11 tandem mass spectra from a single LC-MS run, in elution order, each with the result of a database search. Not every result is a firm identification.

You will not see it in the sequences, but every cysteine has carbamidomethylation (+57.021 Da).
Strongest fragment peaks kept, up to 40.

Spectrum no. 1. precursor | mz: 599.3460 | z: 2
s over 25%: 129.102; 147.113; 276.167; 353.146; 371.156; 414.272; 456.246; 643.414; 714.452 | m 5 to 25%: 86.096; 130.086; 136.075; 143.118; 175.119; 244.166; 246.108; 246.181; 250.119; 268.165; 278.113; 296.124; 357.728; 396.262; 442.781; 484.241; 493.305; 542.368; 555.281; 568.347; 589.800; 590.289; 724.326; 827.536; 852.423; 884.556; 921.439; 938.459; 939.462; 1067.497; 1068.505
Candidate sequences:
#1 [-18.0106]-ETTGIATKPAVK 75%
#2 none of these 25%
Assigned peaks:
y1 +K: 147.113
y2 +V: 246.181
y4 +PA: 414.272
y5 +K: 542.368
y6 +T: 643.414
y7 +A: 714.452
y7++: 357.728
y8 +I: 827.536
y9 +G: 884.556
y9++: 442.781
y10++ +T: 493.305
b4: 371.156
b5 +I: 484.241
b6 +A: 555.281
y1-H2O: 129.102
y1-NH3: 130.086
y4-H2O: 396.262
b3-H2O: 296.124
b4-H2O: 353.146
a5: 456.246
int PAV: 268.165
imm(L/I): 86.096

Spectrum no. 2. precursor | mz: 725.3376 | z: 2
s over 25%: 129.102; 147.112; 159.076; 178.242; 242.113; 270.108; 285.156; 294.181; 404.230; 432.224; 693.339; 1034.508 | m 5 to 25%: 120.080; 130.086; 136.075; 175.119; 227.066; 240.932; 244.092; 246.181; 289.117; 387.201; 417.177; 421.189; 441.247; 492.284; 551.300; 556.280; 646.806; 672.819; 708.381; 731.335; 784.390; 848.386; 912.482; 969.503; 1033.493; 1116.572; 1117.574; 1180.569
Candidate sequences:
#1 [+26.0157]-DQFGKEYYM[+15.9949]VK 85%
#2 none of these 15%
Modified residues: an acetaldehyde adduct on the N-terminus and oxidation on M9
Precursor mass error: -2.7 ppm
Assigned peaks:
y1 +K: 147.112
y2 +V: 246.181
y4 +YM[+15.9949]: 556.280
y6 +EY: 848.386
y8 +GK: 1033.493
y9 +F: 1180.569
b2 +[+26.0157]-DQ: 270.108
b3 +F: 417.177
b6 +GKE: 731.335
y1-H2O: 129.102
y1-NH3: 130.086
y4-CH4SO: 492.284
y6-CH4SO: 784.390
y7-CH4SO: 912.482
y8-CH4SO: 969.503
y9-CH4SO: 1116.572
a2: 242.113
parent-CH4SO++: 693.339
imm(F): 120.080
imm(Y): 136.075
y9-CH4SO 13C: 1117.574

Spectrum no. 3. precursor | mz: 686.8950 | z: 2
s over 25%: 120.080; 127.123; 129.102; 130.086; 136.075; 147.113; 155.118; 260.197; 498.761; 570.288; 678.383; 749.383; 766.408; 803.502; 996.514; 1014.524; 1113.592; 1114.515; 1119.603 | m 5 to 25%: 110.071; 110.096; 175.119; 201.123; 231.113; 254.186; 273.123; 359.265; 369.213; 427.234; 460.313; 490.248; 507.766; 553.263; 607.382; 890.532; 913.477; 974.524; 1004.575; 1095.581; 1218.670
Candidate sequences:
#1 [+26.0157]-KVDNSPVFTVIK 90%
Modified residues: an acetaldehyde adduct on the N-terminus
Precursor mass error: -0.5 ppm
Assigned peaks:
y1 +K: 147.113
y2 +I: 260.197
y3 +V: 359.265
y4 +T: 460.313
y5 +F: 607.382
y7 +PV: 803.502
y8 +S: 890.532
y9 +N: 1004.575
y10 +D: 1119.603
y11 +V: 1218.670
b1 +[+26.0157]-K: 155.118
b2 +V: 254.186
b3 +D: 369.213
b5 +NS: 570.288
b7 +PV: 766.408
b8 +F: 913.477
b9 +T: 1014.524
b9++: 507.766
b10 +V: 1113.592
y1-H2O: 129.102
y1-NH3: 130.086
b5-NH3: 553.263
b7-NH3: 749.383
b9-H2O: 996.514
b9-H2O++: 498.761
b10-H2O: 1095.581
a1: 127.123
parent-NH3++: 678.383
int TV: 201.123
imm(F): 120.080

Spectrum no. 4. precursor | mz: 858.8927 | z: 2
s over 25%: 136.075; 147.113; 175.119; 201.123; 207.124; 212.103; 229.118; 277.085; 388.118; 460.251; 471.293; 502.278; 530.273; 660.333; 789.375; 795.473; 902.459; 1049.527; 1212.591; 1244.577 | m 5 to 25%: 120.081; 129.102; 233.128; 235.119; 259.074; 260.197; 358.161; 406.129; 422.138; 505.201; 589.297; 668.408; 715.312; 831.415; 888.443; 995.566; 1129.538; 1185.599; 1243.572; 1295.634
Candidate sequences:
#1 VEEM[+15.9949]YFIEAEAAE[+14.0157]R 85%
#2 none of these 15%
Modified residues: oxidation on M4 and methylation on E13
Precursor mass error: -0.2 ppm
Assigned peaks:
y1 +R: 175.119
y4 +AAE[+14.0157]: 460.251
y5 +E: 589.297
y6 +A: 660.333
y7 +E: 789.375
y8 +I: 902.459
y9 +F: 1049.527
y10 +Y: 1212.591
b2 +VE: 229.118
b3 +E: 358.161
b4 +M[+15.9949]: 505.201
y11-CH4SO: 1295.634
a2: 201.123
int EM[+15.9949]-H2O: 259.074
int EM[+15.9949]: 277.085
int EEM[+15.9949]-H2O: 388.118
int EEM[+15.9949]: 406.129
imm(F): 120.081
imm(Y): 136.075

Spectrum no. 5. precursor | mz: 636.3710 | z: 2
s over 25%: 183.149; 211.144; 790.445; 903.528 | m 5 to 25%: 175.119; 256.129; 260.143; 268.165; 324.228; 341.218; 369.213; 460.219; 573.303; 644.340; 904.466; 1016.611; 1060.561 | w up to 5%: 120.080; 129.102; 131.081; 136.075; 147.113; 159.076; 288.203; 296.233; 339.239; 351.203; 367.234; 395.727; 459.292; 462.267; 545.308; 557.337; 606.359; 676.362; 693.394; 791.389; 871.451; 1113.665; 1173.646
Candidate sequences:
#1 SAPIIPSFQIAK 99%
Modified residues: none
Precursor mass error: -0.8 ppm
Cleavage: one end was not made by the enzyme
Assigned peaks:
y1 +K: 147.113
y4 +QIA: 459.292
y5 +F: 606.359
y6 +S: 693.394
y7 +P: 790.445
y7++: 395.727
y8 +I: 903.528
y9 +I: 1016.611
y10 +P: 1113.665
y10++: 557.337
b2 +SA: 159.076
b3 +P: 256.129
b4 +I: 369.213
y1-H2O: 129.102
y6-NH3: 676.362
b4-H2O: 351.203
a2: 131.081
a4: 341.218
int PI-CO: 183.149
int PI: 211.144
int PII: 324.228
int PSFQ: 460.219
int PSFQI: 573.303
int PSFQIA: 644.340
imm(F): 120.080

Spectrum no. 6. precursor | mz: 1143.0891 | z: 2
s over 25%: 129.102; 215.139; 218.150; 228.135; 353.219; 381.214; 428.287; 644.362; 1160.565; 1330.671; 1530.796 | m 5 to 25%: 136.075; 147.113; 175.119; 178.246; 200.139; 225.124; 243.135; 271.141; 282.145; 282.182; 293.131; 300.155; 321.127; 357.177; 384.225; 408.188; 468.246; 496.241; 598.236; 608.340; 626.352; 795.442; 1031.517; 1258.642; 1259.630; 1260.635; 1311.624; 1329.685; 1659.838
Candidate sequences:
#1 EIGVNLESLAVQ[+0.9840]NCISEPLAK 95%
Modified residues: deamidation on Q12
Precursor mass error: +0.7 ppm
Assigned peaks:
y1 +K: 147.113
y2 +A: 218.150
y4 +PL: 428.287
y6 +SE: 644.362
y9 +NCI: 1031.517
y10 +Q[+0.9840]: 1160.565
y11 +V: 1259.630
y12 +A: 1330.671
y14 +SL: 1530.796
y15 +E: 1659.838
b2 +EI: 243.135
b3 +G: 300.155
b6 +VNL: 626.352
y1-H2O: 129.102
y2-H2O: 200.139
b2-H2O: 225.124
b3-H2O: 282.145
b4-H2O: 381.214
b5-NH3: 496.241
b6-H2O: 608.340
a2: 215.139
int NL: 228.135
int GVN: 271.141
int PLA: 282.182
int NLE: 357.177
int IGVN: 384.225
y11 13C: 1260.635

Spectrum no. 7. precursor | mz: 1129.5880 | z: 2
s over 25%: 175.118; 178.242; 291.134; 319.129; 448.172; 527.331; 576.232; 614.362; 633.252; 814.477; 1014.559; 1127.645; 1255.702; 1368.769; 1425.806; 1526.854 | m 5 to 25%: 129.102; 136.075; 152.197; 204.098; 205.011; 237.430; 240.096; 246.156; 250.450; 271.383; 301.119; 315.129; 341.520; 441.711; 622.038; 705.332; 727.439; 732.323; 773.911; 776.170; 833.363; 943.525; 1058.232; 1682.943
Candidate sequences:
#1 [+26.0157]-EYEQGVTGLQIAESISPALAR 90%
Modified residues: an acetaldehyde adduct on the N-terminus
Precursor mass error: +1.1 ppm
Assigned peaks:
y1 +R: 175.118
y2 +A: 246.156
y5 +PAL: 527.331
y6 +S: 614.362
y7 +I: 727.439
y8 +S: 814.477
y9 +E: 943.525
y10 +A: 1014.559
y11 +I: 1127.645
y12 +Q: 1255.702
y14 +GL: 1425.806
y15 +T: 1526.854
y17 +GV: 1682.943
b2 +[+26.0157]-EY: 319.129
b3 +E: 448.172
b4 +Q: 576.232
b5 +G: 633.252
b6 +V: 732.323
b7 +T: 833.363
b2-H2O: 301.119
a2: 291.134
int EQG: 315.129
imm(Y): 136.075

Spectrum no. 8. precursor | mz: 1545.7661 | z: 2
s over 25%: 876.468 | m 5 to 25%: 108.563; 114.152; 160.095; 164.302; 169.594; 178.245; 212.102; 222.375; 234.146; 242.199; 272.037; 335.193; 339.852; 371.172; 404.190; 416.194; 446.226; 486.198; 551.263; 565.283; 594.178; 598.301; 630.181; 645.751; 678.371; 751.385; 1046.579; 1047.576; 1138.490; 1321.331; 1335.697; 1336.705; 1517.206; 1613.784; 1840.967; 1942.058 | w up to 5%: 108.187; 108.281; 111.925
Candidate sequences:
#1 YPNGFSIENDLLLYDSTTGLPTLTETSK as its M+1 isotope 85%
#2 none of these 15%
Modified residues: none
Assigned peaks:
y2 +SK: 234.146
y3 +T: 335.193
y5 +TE: 565.283
y6 +L: 678.371
y8 +PT: 876.468
y10 +GL: 1046.579
y13 +STT: 1335.697
y15 +YD: 1613.784
y4-H2O: 446.226
int PN: 212.102
int PNGF: 416.194
y10 13C: 1047.576
y13 13C: 1336.705

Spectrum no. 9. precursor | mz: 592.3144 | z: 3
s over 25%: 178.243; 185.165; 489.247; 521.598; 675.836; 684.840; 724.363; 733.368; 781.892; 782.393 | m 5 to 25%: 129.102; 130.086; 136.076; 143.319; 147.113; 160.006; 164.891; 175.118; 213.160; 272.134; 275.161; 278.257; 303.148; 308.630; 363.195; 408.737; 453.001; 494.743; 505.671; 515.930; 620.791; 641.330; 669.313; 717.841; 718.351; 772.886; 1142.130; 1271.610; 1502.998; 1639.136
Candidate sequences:
#1 LVPPPLAFDVLEAVEK + a calcium ion in place of two protons (+37.947 Da) (site open) 40%
#2 none of these 60%
Assigned peaks:
y1 +K: 147.113
y11: 1271.610
y12++ +P: 684.840
y13++ +P: 733.368
y13+++: 489.247
y14++ +P: 781.892
y14+++: 521.598
b2 +LV: 213.160
y1-H2O: 129.102
y1-NH3: 130.086
y12-H2O++: 675.836
y13-H2O++: 724.363
y14-H2O++: 772.886
a2: 185.165
y14++ 13C: 782.393

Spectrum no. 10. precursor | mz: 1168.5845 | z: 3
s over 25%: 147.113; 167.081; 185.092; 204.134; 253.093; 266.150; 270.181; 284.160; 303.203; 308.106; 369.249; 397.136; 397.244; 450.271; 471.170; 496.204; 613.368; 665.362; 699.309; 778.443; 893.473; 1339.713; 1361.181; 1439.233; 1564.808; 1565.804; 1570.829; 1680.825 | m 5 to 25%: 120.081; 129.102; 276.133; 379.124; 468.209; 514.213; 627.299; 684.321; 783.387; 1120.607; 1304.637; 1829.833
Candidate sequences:
#1 DDPSVIGVILSGSPYSVHDPEAFQVDLSQFVGK as its M+1 isotope 30%
#2 DDPSVIGVILSGSPYSVHDPEAFQ[+0.9840]VDLSQFVGK 20%
#3 none of these 50%
Assigned peaks (top candidate):
y1 +K: 147.113
y2 +G: 204.134
y3 +V: 303.203
y4 +F: 450.271
y6 +SQ: 665.362
y7 +L: 778.443
y8 +D: 893.473
y10 +QV: 1120.607
y14: 1564.808
b5: 514.213
b6 +I: 627.299
b7 +G: 684.321
b8 +V: 783.387
y1-H2O: 129.102
b4-H2O: 397.136
b5-H2O: 496.204
int PSV-H2O: 266.150
int VIG: 270.181
int PSV: 284.160
int VIGV: 369.249
int PSVI: 397.244
int PYSVHD: 699.309
imm(F): 120.081
y14 13C: 1565.804

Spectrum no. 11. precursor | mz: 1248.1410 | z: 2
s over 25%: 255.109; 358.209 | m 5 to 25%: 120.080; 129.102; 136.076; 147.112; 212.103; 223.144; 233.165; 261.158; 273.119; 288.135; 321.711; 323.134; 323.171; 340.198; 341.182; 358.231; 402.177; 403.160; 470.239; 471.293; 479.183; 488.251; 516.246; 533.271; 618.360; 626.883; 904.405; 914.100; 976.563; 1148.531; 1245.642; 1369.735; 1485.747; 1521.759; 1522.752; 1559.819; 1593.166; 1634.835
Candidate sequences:
#1 NGTFLLNTIFEGE[+14.0157]ELANFIPNK 20%
#2 NGTFLLNTIFEGEE[+14.0157]LANFIPNK 20%
#3 none of these 60%
Assigned peaks (top candidate):
y1 +K: 147.112
y2 +N: 261.158
y3 +P: 358.209
y4 +I: 471.293
y5 +F: 618.360
y11: 1245.642
y13 +FE: 1521.759
y14 +I: 1634.835
b3 +NGT: 273.119
b5 +FL: 533.271
y1-H2O: 129.102
y3-H2O: 340.198
y3-NH3: 341.182
b3-H2O: 255.109
b4-H2O: 402.177
b4-NH3: 403.160
b5-NH3: 516.246
int PN: 212.103
imm(F): 120.080
y13 13C: 1522.752

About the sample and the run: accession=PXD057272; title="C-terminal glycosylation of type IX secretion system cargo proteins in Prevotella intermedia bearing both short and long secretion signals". The origin of the sample is Prevotella intermedia ATCC 25611 = DSM 20706. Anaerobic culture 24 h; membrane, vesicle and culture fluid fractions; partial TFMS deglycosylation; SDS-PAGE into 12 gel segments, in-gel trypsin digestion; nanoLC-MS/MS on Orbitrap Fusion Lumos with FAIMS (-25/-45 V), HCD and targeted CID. Sample conditions: strain: ATCC 25611; medium: brain-heart infusion and tryptic soy broth with hemin, vitamin K and cysteine; time: 24 h growth. The digest was prepared with trypsin. Measurements were performed with Orbitrap Fusion Lumos as the instrument.